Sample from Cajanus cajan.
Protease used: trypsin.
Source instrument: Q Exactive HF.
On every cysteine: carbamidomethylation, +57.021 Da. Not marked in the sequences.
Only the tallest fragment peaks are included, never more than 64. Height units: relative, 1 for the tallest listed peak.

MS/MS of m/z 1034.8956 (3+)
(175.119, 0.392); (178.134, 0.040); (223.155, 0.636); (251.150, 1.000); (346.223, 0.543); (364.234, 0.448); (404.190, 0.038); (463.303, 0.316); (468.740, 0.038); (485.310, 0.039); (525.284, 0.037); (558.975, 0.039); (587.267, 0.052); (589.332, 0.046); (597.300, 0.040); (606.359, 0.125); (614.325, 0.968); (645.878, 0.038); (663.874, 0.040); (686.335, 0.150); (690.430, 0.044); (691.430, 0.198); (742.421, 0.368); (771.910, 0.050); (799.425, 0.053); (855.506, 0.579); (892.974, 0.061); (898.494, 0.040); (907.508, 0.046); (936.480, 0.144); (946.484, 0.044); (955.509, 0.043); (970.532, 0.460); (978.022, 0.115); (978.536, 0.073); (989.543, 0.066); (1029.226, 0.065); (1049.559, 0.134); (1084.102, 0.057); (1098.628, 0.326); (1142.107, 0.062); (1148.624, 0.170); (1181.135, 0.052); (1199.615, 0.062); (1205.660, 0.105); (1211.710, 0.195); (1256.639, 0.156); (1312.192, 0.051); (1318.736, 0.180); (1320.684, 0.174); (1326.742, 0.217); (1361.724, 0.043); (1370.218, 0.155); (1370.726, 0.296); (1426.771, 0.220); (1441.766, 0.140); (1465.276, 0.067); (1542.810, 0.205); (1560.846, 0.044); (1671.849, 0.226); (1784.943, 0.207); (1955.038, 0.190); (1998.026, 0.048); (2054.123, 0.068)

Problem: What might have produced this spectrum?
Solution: HLIVKDDDIVGILETDDIKDLKPLNDR, probability 99%

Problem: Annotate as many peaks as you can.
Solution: y1 +R (175.119), y3 +ND (404.190), y5 +PL (614.325), y6 +K (742.421), y7 +L (855.506), y8 +D (970.532), y9 +K (1098.628), y10 +I (1211.710), y10(2+) (606.359), y11 +D (1326.742), y11(2+) (663.874), y12 +D (1441.766), y13 +T (1542.810), y13(2+) (771.910), y14 +E (1671.849), y15 +L (1784.943), y15(2+) (892.974), y17 +GI (1955.038), y17(2+) (978.022), y18 +V (2054.123), y19(2+) +I (1084.102), y22(2+) +DDD (1256.639), y23(2+) +K (1320.684), y24(2+) +V (1370.218), y25(2+) +I (1426.771), b2 +HL (251.150), b3 +I (364.234), b4 +V (463.303), b8 (936.480), b8(2+) (468.740), b9 +I (1049.559), b9(2+) (525.284), b10 +V (1148.624), b11 +G (1205.660), b12 +I (1318.736), b14 +LE (1560.846), b17(2+) +TDD (946.484), b21(2+) (1181.135), y5-NH3 (597.300), y24-NH3(2+) (1361.724), b3-H2O (346.223), a2 (223.155), p-NH3(3+) (1029.226), int KDLK (485.310), y24(2+) isotope (1370.726)

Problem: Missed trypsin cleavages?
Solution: 2 found, after K5 and K19.